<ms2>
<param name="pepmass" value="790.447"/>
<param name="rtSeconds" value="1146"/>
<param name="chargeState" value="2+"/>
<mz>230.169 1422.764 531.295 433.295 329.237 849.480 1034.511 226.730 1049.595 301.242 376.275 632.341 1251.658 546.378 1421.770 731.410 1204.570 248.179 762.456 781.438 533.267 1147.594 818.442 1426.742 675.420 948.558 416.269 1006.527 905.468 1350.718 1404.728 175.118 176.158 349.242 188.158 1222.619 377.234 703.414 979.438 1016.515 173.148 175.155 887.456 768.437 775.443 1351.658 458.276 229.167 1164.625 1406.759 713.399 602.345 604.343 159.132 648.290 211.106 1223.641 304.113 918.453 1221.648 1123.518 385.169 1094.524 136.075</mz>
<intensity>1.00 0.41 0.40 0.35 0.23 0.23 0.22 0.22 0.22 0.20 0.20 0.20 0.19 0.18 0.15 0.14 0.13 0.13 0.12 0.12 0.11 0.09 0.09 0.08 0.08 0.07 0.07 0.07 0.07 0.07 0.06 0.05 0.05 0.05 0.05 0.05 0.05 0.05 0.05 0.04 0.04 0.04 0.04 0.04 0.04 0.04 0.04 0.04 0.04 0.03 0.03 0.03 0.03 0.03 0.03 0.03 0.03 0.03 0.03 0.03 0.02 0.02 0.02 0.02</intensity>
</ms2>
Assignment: (tmt)-VSDTVSSEIGK(tmt)
Est. probability: 99%
PTMs: a TMT 6/10/11-plex tag on the N-terminus and a TMT 6/10/11-plex tag on K11
Calculated mass: 1578.8870 Da
Explained intensity: 68%
Precursor neutral mass: 1578.879 Da
Residues whose order the peaks leave open: none
Fragment matches: {"intact tag": 230.169, "a1": 301.242, "SDT internal": 304.113, "b1": 329.237, "y1": 376.275, "b2": 416.269, "y2": 433.295, "b3": 531.295, "y3": 546.378, "a4": 604.343, "b4": 632.341, "y4": 675.420, "a5": 703.414, "b5-H2O": 713.399, "b5": 731.410, "y5": 762.456, "precursor-H2O²⁺": 781.438, "b6": 818.442, "y6": 849.480, "b7-H2O": 887.456, "b7": 905.468, "y7": 948.558, "a8": 1006.527, "b8-H2O": 1016.515, "b8": 1034.511, "y8": 1049.595, "b9": 1147.594, "y9": 1164.625, "y10": 1251.658}

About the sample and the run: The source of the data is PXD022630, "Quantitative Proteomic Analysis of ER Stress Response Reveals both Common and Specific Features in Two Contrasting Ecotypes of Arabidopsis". Sample organism: Arabidopsis thaliana. Enzyme: trypsin. Acquisition details: instrument Q Exactive, fragmentation HCD.